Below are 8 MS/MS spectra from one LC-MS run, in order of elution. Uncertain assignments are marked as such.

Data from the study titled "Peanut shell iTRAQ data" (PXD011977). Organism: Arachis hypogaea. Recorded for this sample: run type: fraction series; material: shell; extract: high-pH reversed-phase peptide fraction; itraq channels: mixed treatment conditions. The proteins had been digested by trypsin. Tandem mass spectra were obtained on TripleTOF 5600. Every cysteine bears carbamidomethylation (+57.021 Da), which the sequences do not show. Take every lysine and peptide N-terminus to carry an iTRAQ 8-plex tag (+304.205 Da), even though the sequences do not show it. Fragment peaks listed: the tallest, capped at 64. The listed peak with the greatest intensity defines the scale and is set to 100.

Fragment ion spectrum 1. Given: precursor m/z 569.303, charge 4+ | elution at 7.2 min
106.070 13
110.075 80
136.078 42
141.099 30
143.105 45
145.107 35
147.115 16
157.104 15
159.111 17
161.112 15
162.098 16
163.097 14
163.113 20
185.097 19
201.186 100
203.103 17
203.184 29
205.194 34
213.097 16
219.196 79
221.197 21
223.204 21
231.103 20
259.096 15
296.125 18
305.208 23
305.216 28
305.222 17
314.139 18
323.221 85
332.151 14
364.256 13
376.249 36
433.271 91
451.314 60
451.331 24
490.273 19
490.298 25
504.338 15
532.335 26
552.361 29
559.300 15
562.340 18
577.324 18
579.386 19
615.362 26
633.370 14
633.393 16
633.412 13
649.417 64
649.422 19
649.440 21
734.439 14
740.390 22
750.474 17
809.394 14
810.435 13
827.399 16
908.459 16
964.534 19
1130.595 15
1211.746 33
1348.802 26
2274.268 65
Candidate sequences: unknown

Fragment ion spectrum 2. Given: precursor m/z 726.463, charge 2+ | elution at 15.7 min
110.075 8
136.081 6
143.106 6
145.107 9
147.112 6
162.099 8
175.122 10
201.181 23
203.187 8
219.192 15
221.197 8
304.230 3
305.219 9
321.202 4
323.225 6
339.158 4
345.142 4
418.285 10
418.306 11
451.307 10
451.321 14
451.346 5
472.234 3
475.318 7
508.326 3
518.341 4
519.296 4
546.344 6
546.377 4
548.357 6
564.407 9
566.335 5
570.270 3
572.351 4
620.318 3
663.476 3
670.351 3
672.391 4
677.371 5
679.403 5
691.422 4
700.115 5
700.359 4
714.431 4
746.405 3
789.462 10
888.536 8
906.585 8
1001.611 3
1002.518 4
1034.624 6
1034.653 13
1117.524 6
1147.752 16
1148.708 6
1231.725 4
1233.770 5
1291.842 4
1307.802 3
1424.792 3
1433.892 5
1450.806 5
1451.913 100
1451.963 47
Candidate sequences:
#1 IGAGSVVIK [65%]
#2 IGAGSVVLK [5%]
#3 other [30%]
What each peak is (first sequence):
m/z 451.321: y_1
m/z 564.407: y_2
m/z 663.476: y_3
m/z 906.585: y_6
m/z 1034.653: y_8
m/z 475.318: b_2
m/z 789.462: b_6
m/z 888.536: b_7
m/z 1001.611: b_8
m/z 672.391: b_5-H2O

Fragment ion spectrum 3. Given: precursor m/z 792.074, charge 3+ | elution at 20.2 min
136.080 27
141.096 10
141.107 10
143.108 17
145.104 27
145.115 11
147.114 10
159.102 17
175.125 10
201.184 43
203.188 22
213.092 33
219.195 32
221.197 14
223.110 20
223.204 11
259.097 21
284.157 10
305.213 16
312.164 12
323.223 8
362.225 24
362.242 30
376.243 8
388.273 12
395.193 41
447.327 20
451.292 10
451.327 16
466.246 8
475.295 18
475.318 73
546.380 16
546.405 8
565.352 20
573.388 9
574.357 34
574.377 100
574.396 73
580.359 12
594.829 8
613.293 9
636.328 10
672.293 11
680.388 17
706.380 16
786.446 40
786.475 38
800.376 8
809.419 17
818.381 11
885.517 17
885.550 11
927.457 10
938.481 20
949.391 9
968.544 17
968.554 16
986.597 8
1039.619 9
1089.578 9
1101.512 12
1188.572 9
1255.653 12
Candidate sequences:
#1 GIVPDVTAESYEEDNK [99%]
What each peak is:
m/z 451.327: y_1
m/z 565.352: y_2
m/z 680.388: y_3
m/z 809.419: y_4
m/z 938.481: y_5
m/z 1188.572: y_7
m/z 362.242: b_1
m/z 475.318: b_2
m/z 574.396: b_3
m/z 786.475: b_5
m/z 885.550: b_6
m/z 986.597: b_7
m/z 968.554: b_7-H2O
m/z 1039.619: b_8-H2O
m/z 447.327: a_2
m/z 546.405: a_3
m/z 305.213: tag ion

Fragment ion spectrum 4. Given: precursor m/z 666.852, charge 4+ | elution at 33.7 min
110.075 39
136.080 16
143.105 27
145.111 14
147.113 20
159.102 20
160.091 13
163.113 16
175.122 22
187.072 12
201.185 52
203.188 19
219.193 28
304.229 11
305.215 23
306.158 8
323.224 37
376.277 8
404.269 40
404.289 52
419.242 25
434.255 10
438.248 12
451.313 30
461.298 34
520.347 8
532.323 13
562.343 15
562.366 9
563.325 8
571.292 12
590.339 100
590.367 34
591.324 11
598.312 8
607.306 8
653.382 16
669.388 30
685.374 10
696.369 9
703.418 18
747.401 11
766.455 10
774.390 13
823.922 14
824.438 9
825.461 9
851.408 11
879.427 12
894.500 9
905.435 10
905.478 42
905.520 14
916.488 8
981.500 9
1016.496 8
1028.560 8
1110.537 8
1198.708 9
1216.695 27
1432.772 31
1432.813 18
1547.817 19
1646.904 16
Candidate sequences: unknown

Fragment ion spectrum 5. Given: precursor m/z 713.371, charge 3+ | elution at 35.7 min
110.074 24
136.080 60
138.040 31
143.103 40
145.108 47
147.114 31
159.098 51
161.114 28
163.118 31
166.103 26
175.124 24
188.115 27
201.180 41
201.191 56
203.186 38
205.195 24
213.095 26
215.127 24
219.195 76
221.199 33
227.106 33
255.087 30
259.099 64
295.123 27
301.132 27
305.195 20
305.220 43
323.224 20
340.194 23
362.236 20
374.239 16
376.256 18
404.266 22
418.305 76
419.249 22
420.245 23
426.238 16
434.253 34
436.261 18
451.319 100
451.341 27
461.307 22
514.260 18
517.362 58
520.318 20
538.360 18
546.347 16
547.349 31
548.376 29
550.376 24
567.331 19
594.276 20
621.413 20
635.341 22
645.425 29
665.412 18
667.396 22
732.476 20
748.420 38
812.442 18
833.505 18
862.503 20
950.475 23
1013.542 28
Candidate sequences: unidentified

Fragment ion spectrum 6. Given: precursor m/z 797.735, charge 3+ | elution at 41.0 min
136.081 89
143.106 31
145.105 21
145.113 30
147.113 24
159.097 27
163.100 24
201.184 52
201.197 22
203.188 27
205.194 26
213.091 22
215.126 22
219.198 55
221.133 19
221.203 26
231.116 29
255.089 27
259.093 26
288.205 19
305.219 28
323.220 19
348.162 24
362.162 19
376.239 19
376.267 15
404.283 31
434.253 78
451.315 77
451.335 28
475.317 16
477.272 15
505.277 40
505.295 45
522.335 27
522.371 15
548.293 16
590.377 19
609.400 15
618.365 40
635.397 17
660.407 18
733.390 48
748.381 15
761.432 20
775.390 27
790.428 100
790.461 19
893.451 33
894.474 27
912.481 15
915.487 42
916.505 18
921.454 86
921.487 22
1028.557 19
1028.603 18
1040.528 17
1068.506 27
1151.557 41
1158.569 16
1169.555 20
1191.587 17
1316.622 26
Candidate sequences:
#1 EALDGMFTFYDSTSAK [95%]
What each peak is:
m/z 451.315: y_1
m/z 912.481: y_6
m/z 434.253: b_1
m/z 505.295: b_2
m/z 618.365: b_3
m/z 733.390: b_4
m/z 790.428: b_5
m/z 921.454: b_6
m/z 1068.506: b_7
m/z 1169.555: b_8
m/z 1316.622: b_9
m/z 894.474: y_6-H2O
m/z 1151.557: b_8-H2O
m/z 590.377: a_3
m/z 1040.528: a_7

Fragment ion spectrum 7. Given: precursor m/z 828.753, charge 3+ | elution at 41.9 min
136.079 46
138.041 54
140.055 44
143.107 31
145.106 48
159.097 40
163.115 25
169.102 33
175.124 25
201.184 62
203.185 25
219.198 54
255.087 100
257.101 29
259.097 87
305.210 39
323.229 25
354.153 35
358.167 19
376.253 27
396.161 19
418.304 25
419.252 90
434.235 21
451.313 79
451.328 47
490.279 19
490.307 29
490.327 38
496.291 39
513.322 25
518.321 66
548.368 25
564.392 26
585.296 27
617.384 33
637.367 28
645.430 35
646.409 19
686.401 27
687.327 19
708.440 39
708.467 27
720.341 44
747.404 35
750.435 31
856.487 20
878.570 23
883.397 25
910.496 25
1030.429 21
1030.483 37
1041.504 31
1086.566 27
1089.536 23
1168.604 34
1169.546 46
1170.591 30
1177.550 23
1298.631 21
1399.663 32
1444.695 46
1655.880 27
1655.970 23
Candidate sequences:
#1 GAGDDYFFGSGDLGLGSIK [85%]
#2 other [15%]
What each peak is:
m/z 451.313: y_1
m/z 564.392: y_2
m/z 708.467: y_4
m/z 878.570: y_6
m/z 720.341: b_5
m/z 883.397: b_6
m/z 1030.483: b_7
m/z 1177.550: b_8
m/z 305.210: tag ion

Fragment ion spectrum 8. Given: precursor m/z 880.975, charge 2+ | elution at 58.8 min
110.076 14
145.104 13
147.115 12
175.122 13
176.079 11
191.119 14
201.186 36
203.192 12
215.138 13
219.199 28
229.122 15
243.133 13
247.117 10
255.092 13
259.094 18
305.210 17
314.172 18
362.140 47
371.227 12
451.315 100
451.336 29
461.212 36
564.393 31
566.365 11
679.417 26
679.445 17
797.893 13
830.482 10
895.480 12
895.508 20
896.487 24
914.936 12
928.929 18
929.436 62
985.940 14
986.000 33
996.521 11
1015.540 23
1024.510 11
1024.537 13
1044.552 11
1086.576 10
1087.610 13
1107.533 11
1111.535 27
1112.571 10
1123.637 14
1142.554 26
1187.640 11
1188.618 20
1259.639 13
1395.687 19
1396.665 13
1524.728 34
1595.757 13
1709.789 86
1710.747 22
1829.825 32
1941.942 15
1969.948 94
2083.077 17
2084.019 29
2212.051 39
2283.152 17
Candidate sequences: not identified